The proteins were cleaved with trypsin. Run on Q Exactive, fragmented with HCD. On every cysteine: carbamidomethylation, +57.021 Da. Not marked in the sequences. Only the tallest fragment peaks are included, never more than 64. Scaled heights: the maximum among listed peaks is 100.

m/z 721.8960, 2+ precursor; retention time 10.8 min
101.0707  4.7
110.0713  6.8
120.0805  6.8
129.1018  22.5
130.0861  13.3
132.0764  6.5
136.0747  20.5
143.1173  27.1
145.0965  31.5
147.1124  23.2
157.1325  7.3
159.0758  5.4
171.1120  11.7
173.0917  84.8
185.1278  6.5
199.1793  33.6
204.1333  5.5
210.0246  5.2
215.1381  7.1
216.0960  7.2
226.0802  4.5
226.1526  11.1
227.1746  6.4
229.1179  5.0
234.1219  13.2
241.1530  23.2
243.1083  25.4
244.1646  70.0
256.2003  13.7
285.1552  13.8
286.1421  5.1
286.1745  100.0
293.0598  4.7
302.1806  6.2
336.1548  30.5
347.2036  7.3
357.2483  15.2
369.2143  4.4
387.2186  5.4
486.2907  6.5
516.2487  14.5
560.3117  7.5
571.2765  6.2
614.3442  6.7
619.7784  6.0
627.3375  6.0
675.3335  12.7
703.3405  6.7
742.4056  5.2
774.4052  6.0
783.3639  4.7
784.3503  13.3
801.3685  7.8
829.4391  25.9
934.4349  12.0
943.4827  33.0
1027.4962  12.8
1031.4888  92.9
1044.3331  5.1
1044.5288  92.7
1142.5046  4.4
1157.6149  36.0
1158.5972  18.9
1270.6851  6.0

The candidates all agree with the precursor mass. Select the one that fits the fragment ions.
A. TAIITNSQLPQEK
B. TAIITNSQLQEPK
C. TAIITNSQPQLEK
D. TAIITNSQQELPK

TAIITNSQQELPK, labeled D. Matching b and y ions: 10 for A, 11 for B, 10 for C and 13 for D.

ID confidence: 0.99
Ions assigned:
- Q immonium, 101.0707
- y1-H2O, 129.1018
- y1-NH3, 130.0861
- a2, 145.0965
- y1, 147.1124
- internal-AI-CO, 157.1325
- b2, 173.0917
- internal-AI, 185.1278
- internal-II-CO, 199.1793
- internal-IT, 215.1381
- internal-TN, 216.0960
- y2-H2O, 226.1526
- internal-II, 227.1746
- y2, 244.1646
- b3, 286.1745
- y3, 357.2483
- y4, 486.2907
- b6, 614.3442
- y11-NH3++, 627.3375
- y6, 742.4056
- b8, 829.4391
- y8, 943.4827
- y9-NH3, 1027.4962
- y9, 1044.5288
- y10, 1157.6149
- y11, 1270.6851